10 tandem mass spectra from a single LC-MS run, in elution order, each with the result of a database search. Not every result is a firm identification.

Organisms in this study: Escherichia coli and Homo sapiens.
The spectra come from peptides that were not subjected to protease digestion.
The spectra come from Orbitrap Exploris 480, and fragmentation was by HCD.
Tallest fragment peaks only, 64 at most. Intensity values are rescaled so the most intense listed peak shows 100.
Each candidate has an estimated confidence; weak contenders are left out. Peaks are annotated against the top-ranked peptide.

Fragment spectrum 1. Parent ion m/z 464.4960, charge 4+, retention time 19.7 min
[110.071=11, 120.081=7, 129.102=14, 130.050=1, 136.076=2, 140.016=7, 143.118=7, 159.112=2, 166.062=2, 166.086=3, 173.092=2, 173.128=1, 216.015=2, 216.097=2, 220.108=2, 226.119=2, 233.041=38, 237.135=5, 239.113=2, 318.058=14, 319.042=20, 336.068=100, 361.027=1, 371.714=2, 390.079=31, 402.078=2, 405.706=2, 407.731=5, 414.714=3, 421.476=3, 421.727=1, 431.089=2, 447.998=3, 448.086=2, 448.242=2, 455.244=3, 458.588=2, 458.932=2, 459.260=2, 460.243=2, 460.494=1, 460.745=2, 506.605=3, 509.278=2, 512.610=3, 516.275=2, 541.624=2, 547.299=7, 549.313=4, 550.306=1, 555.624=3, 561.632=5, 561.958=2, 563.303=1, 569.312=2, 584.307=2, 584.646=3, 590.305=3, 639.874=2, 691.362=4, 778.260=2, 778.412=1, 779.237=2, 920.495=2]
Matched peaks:
  166.086 y1
  549.313 y4
  920.495 y8
  460.745 y8²⁺
  509.278 y13³⁺
  547.299 y14³⁺
  216.097 b2
  516.275 y9-NH3²⁺
  460.243 precursor-NH3⁴⁺
  110.071 imm. H
  120.081 imm. F
  460.494 precursor-NH3⁴⁺ isotope
Top hit: SQNARHLQGGEKQRVF
How sure: tentative
Other candidates: none

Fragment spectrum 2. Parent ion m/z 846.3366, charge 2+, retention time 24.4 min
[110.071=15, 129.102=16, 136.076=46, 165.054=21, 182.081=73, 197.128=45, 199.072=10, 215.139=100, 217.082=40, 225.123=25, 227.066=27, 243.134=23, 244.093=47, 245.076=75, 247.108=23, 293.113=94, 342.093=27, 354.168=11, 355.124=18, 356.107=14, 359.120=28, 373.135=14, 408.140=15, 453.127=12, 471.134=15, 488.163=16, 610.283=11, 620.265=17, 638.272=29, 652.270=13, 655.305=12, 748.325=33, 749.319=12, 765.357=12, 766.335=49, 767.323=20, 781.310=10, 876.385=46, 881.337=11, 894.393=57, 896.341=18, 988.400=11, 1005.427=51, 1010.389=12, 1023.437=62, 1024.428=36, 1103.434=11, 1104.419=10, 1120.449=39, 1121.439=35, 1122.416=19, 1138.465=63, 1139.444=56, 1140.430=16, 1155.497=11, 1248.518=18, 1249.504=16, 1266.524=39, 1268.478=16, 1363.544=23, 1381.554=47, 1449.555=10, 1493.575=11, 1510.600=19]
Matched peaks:
  182.081 y1
  1449.555 y11
  243.134 b2
  638.272 b5
  766.335 b6
  894.393 b7
  1023.437 b8
  1138.465 b9
  1266.524 b10
  1381.554 b11
  1510.600 b12
  293.113 y2-H2O
  408.140 y3-H2O
  225.123 b2-H2O
  354.168 b3-H2O
  620.265 b5-H2O
  748.325 b6-H2O
  749.319 b6-NH3
  876.385 b7-H2O
  1005.427 b8-H2O
  1120.449 b9-H2O
  1121.439 b9-NH3
  1248.518 b10-H2O
  1249.504 b10-NH3
  1363.544 b11-H2O
  1493.575 b12-NH3
  215.139 a2
  610.283 a5
  217.082 int ED-CO
  227.066 int ED-H2O
  244.093 int DQ
  245.076 int ED
  355.124 int QED-H2O
  359.120 int DQD
  373.135 int QED
  488.163 int EDQD
  110.071 imm. H
  136.076 imm. Y
Top hit: EIEEHQQEDQDEY
How sure: confident
Other candidates: none

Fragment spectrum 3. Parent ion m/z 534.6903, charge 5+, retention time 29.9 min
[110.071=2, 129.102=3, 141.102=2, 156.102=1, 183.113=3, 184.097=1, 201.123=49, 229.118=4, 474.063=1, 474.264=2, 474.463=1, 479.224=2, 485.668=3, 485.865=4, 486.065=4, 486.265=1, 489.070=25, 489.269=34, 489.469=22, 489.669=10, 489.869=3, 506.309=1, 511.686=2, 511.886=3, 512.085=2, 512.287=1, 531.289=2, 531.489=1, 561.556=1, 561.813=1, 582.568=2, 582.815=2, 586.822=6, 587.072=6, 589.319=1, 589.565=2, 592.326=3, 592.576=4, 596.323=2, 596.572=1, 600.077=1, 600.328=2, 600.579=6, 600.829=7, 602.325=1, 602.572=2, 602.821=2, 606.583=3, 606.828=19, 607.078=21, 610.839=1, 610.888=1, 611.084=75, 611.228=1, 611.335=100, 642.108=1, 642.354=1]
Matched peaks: no assignments
Top hit: no peptide assigned

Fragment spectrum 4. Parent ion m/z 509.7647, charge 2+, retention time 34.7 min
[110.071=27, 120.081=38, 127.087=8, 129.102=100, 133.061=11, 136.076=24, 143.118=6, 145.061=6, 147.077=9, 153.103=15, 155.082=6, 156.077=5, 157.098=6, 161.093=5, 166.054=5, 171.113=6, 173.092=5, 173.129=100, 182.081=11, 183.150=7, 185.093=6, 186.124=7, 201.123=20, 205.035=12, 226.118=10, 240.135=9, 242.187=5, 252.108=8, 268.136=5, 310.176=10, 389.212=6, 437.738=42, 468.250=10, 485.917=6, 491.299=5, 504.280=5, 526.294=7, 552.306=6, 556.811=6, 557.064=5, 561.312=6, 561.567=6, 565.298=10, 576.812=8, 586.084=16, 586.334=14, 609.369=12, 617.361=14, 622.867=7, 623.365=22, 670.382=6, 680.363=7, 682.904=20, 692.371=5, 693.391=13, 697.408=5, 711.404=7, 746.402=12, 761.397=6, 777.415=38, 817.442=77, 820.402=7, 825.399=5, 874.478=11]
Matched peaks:
  182.081 y1
  310.176 y2
  552.306 y4
  680.363 y5
  777.415 y6
  389.212 y6²⁺
  874.478 y7
  437.738 y7²⁺
  145.061 b2
  136.076 imm. Y
Top hit: SGPPQLEKY
How sure: fairly confident
Other candidates: none

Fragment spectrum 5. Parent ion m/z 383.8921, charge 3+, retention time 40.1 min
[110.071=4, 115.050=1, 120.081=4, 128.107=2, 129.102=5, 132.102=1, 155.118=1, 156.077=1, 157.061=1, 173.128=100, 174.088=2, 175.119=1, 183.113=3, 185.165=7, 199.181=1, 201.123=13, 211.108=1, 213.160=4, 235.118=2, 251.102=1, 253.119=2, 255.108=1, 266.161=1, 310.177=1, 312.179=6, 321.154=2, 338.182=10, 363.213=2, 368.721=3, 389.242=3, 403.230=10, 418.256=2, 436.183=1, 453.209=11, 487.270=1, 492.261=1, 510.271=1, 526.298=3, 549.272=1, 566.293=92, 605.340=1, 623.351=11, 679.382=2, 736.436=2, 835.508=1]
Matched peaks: no assignments
Top hit: none found

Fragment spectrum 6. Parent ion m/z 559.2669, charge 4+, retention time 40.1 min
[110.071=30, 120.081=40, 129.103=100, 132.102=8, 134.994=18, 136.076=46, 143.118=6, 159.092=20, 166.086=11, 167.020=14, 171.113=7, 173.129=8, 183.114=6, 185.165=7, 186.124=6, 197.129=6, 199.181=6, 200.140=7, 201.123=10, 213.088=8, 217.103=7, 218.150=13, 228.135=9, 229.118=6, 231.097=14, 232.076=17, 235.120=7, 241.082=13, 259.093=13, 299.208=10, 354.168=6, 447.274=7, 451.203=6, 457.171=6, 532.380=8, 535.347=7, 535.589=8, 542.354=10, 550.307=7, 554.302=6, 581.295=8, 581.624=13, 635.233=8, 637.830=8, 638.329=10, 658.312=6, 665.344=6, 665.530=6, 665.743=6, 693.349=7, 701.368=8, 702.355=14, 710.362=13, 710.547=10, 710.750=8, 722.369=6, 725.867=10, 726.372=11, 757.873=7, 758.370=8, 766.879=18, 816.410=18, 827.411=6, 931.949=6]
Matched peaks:
  218.150 y2
  637.830 y12²⁺
  702.355 y13²⁺
  766.879 y14²⁺
  816.410 y15²⁺
  931.949 y17²⁺
  259.093 b2
  200.140 y2-H2O
  201.123 y2-NH3
  299.208 y3-H2O
  693.349 y13-H2O²⁺
  757.873 y14-H2O²⁺
  241.082 b2-H2O
  354.168 b3-H2O
  457.171 b4-H2O
  231.097 a2
  638.329 y12²⁺ isotope
  758.370 y14-H2O²⁺ isotope
Top hit: EELCQVEEGDKEDVDKAVKA
How sure: fairly confident
Other candidates: none

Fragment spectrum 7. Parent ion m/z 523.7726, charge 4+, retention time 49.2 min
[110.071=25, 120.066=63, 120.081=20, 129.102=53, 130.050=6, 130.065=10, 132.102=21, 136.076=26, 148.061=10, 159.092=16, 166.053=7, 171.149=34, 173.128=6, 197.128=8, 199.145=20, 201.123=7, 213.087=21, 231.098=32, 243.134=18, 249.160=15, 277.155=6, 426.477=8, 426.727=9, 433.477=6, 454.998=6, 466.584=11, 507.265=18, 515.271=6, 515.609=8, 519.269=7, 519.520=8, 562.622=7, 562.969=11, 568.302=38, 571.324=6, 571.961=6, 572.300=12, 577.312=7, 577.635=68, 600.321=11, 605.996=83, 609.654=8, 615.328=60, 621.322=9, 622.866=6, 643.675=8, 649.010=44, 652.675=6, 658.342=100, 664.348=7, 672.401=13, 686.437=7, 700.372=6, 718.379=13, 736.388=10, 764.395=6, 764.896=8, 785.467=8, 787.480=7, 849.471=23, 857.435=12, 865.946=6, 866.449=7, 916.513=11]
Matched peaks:
  120.066 y1
  507.265 b8²⁺
  621.322 b10²⁺
  466.584 b11³⁺
  515.609 b12³⁺
  865.946 b13²⁺
  577.635 b13³⁺
  615.328 b14³⁺
  658.342 b15³⁺
  231.098 y2-H2O
  764.395 b12-NH3²⁺
  857.435 b13-NH3²⁺
  519.269 precursor-H2O⁴⁺
  519.520 precursor-NH3⁴⁺
  515.271 int RRSD
  120.081 imm. F
  159.092 imm. W
  764.896 b12-NH3²⁺ isotope
  866.449 b13²⁺ isotope
Top hit: NKQQRRSDLDRFWLET
How sure: fairly confident
Other candidates: none

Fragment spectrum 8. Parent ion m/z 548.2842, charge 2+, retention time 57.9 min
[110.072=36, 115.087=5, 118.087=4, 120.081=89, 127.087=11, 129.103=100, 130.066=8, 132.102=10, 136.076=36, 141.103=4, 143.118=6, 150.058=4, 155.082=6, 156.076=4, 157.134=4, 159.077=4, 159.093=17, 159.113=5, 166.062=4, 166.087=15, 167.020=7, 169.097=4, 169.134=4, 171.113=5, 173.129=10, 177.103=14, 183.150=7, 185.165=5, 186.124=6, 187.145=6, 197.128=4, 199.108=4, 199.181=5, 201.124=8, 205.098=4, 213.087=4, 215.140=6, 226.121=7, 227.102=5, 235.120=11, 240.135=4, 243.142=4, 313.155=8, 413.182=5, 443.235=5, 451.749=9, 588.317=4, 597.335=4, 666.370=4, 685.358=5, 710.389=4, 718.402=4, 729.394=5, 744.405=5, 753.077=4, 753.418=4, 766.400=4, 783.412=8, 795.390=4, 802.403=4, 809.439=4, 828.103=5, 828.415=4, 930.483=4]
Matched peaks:
  166.087 y1
  313.155 y2
  243.142 b2
  597.335 b5
  783.412 b6
  930.483 b7
  226.121 b2-NH3
  413.182 int PEW
  120.081 imm. F
  159.093 imm. W
Top hit: KNKPEWFF
How sure: leaning
Other candidates: none

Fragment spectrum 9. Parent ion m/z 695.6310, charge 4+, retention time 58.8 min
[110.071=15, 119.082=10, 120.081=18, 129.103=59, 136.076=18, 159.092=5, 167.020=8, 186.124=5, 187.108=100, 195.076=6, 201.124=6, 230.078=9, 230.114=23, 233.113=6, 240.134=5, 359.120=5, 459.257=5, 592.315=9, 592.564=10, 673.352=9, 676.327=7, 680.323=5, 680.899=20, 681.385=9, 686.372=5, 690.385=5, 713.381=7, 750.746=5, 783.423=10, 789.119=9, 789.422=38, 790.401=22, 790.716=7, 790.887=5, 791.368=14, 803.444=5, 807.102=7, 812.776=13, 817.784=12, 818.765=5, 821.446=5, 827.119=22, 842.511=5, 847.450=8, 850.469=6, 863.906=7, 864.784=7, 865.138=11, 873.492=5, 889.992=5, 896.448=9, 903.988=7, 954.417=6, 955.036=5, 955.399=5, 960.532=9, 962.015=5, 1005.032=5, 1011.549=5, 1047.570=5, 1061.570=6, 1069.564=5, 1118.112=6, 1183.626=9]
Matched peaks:
  1183.626 y10
  592.315 y10²⁺
  713.381 y12²⁺
  186.124 b3²⁺
  847.450 y15-H2O²⁺
  120.081 imm. F
Top hit: LRTLADRLEGTKELLSSDMKKDFI
How sure: tentative
Other candidates: none

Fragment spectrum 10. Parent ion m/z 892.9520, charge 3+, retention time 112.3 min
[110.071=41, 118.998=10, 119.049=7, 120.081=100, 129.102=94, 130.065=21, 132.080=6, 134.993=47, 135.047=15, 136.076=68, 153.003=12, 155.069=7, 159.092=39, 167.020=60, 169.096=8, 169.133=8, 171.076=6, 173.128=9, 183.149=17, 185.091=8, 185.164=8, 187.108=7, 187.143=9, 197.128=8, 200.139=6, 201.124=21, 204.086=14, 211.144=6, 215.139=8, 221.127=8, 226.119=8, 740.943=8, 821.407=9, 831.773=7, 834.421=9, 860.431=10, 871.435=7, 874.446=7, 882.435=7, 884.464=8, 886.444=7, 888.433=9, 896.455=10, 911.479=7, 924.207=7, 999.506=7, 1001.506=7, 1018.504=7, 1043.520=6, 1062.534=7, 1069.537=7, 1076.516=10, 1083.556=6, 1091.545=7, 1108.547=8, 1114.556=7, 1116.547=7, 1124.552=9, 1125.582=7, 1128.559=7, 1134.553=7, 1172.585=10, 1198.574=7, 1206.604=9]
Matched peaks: no assignments
Top hit: not identified